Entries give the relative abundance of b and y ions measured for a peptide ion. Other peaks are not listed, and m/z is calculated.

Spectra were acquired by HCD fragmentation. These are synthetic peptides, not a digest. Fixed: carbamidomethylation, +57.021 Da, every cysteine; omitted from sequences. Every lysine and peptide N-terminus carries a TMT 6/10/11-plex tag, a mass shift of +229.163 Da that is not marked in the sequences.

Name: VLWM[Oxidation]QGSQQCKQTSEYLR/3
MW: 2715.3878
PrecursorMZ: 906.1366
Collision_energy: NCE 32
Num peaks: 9
175.119 57 y1
329.239 100 b1
442.323 86 b2
451.266 43 y3
628.402 29 b3
768.389 14 y6
771.401 14 y10++
896.447 14 y7
971.486 29 y14++

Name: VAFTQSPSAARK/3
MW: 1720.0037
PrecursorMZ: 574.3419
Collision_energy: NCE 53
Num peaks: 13
329.239 73 b1
376.276 44 y1
400.276 100 b2
429.772 3 y6++
532.377 1 y2
547.344 43 b3
648.392 15 b4
674.451 1 y4
761.483 1 y5
776.450 6 b5
858.536 5 y6
863.482 2 b6
945.568 3 y7

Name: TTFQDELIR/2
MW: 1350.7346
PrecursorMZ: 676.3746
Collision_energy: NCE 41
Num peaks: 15
175.119 100 y1
288.203 11 y2
331.218 26 b1
401.287 27 y3
432.266 35 b2
530.330 78 y4
579.334 33 b3
645.357 9 y5
707.393 19 b4
773.415 7 y6
822.419 86 b5
920.484 10 y7
951.462 57 b6
1021.531 15 y8
1064.546 12 b7

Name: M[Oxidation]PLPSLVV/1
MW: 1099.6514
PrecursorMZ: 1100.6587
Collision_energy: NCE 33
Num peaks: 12
217.155 1 y2
330.239 1 y3
377.206 100 b1
474.258 15 b2
514.324 51 y5
587.342 95 b3
627.408 4 y6
684.395 2 b4
724.460 34 y7
771.427 11 b5
884.511 20 b6
983.580 14 b7

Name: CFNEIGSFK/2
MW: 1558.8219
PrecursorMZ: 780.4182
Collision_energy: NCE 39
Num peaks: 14
376.276 96 y1
390.201 91 b1
512.287 4 y7++
523.344 32 y2
537.269 34 b2
610.376 26 y3
651.312 48 b3
667.398 100 y4
893.439 31 b5
909.524 24 y6
950.460 16 b6
1023.567 14 y7
1037.492 14 b7
1170.636 10 y8

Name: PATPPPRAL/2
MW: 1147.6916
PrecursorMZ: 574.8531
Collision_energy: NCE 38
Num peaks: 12
132.102 4 y1
203.139 7 y2
398.260 33 b2
456.293 7 y4
473.787 34 b7++
499.308 100 b3
509.306 7 b8++
553.346 33 y5
596.361 2 b4
650.398 80 y6
751.446 17 y7
822.483 11 y8

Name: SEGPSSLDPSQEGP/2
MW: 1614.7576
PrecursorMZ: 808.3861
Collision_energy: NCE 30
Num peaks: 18
116.071 16 y1
173.092 21 y2
302.135 5 y3
317.202 2 b1
430.193 2 y4
446.245 5 b2
503.266 4 b3
614.278 16 y6
687.351 7 b5
729.305 2 y7
774.383 8 b6
887.467 17 b7
1002.494 100 b8
1099.547 1 b9
1186.579 7 b10
1314.637 11 b11
1443.680 5 b12
1500.702 3 b13

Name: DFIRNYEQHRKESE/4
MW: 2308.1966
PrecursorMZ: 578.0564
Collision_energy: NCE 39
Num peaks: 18
148.060 17 y1
345.197 100 b1
381.229 17 b4++
438.250 10 b5++
439.251 9 y5++
492.266 71 b2
507.780 14 y6++
519.782 22 b6++
571.809 30 y7++
584.303 38 b7++
605.350 29 b3
636.331 25 y8++
648.333 27 b8++
655.676 33 y13+++
716.862 15 b9++
717.862 19 y9++
721.393 17 y4
774.884 30 y10++

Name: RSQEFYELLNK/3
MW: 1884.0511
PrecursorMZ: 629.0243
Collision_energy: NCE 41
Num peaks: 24
193.639 4 b1++
237.155 4 b2++
301.185 7 b3++
365.706 65 b4++
376.276 49 y1
386.271 8 b1
439.240 41 b5++
473.303 22 b2
490.319 100 y2
520.772 29 b6++
585.293 68 b7++
601.362 6 b3
603.403 56 y3
641.835 12 b8++
698.377 1 b9++
716.487 24 y4
730.405 28 b4
755.399 2 b10++
845.529 10 y5
877.473 20 b5
1008.593 3 y6
1040.536 9 b6
1169.579 25 b7
1282.663 4 b8

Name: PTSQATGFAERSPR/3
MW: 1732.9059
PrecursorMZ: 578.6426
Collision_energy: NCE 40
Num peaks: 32
175.119 69 y1
272.172 38 y2
322.677 3 y5++
327.223 1 b1
358.196 9 y6++
359.204 46 y3
428.271 41 b2
431.730 6 y7++
460.241 12 y8++
510.765 9 y9++
515.305 75 y4
546.283 12 y10++
610.311 12 y11++
643.361 100 b4
653.829 22 y12++
688.362 12 b11++
704.352 20 y13++
714.398 54 b5
715.385 23 y6
731.878 4 b12++
780.404 41 b13++
815.446 18 b6
862.453 5 y7
872.468 37 b7
919.474 14 y8
1019.536 9 b8
1020.522 17 y9
1090.573 5 b9
1091.559 15 y10
1219.618 12 y11
1306.650 6 y12
1407.698 5 y13

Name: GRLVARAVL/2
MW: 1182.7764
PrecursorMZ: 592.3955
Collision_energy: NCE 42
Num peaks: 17
132.102 15 y1
231.170 22 y2
287.192 15 b1
328.226 5 b4++
363.745 6 b5++
441.795 100 b6++
443.293 23 b2
449.303 3 y8++
458.309 9 y4
477.314 39 b7++
526.848 38 b8++
529.346 13 y5
556.377 4 b3
628.414 27 y6
655.445 8 b4
726.482 22 b5
741.498 37 y7